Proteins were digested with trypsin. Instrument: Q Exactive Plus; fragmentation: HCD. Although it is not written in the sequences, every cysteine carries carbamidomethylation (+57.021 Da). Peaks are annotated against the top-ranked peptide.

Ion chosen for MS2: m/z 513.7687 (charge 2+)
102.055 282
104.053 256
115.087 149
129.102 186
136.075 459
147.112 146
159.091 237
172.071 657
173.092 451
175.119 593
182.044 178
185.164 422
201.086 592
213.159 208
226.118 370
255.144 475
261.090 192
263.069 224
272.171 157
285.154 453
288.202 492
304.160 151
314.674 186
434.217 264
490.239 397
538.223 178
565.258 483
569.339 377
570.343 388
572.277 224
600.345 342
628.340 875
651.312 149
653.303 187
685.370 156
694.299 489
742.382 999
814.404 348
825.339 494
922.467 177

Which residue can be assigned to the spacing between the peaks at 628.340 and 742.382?
The gap amounts to 114.042; the matching residue is asparagine (N) at residue mass 114.043.

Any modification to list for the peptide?
No, nothing to report.

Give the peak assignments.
[(175.119, "y1"), (288.202, "y2"), (628.340, "y5"), (314.674, "y5^2"), (742.382, "y6"), (172.071, "b2"), (285.154, "b3")]

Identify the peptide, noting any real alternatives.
{"NGINPQDIR": "99%"}
Likely also present: AEMEMMAGR, 2+, precursor 513.21. Ions: b2 201.086, y4 434.217, y5 565.258, y6 694.299, y7 825.339